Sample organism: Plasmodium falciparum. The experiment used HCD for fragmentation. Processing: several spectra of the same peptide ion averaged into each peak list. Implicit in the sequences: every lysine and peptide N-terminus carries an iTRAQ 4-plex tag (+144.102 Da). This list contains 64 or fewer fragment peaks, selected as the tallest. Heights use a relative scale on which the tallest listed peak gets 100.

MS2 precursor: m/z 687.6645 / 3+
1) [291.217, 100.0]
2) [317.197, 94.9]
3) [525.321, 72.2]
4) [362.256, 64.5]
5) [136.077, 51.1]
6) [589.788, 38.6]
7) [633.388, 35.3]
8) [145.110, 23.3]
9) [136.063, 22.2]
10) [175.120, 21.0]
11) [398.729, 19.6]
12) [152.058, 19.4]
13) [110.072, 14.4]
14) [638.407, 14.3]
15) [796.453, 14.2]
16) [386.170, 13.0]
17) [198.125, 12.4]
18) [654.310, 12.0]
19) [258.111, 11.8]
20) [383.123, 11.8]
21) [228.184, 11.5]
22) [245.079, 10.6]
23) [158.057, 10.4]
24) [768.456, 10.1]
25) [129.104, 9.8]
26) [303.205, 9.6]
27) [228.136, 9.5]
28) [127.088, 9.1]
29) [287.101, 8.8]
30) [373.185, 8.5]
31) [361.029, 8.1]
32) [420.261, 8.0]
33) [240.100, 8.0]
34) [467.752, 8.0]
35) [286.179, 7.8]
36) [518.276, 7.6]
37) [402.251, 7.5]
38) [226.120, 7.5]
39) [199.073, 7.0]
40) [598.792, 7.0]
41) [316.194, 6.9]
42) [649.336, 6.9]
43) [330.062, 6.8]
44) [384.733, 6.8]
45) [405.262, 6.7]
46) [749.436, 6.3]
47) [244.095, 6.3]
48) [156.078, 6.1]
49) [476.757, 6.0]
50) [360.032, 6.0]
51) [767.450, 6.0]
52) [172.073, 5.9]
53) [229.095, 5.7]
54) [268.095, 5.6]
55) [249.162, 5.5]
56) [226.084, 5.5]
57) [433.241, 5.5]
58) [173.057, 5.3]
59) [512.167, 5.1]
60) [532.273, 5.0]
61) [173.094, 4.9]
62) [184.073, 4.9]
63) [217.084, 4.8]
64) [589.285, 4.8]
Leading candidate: KTDYS(+79.97)SEDEIYAK
Confidence: very likely
Close rivals: KTDYSS(+79.97)EDEIYAK [long shot]
Molecular formula: C79[13C]9H138N18[15N]3O33P
Calculated mass: 2059.9717 Da
Share of listed intensity explained: 56%
Backbone bonds with an ion: 7 of 12
Order not shown by the fragments: K1-D3, S5-D8
Assigned peaks for the first candidate: 291.217: y1, 317.197: b3++, 525.321: y3, 362.256: y2, 136.077: imm(Y), 633.388: b3, 145.110: intact tag, 398.729: b4++, 638.407: y4, 796.453: b4, 245.079: ED internal, 768.456: a4, 199.073: TD-H2O internal, 598.792: b8-H3PO4++, 749.436: y5-H2O, 476.757: b6-H3PO4++, 767.450: y5, 433.241: b5-H3PO4++, 217.084: TD internal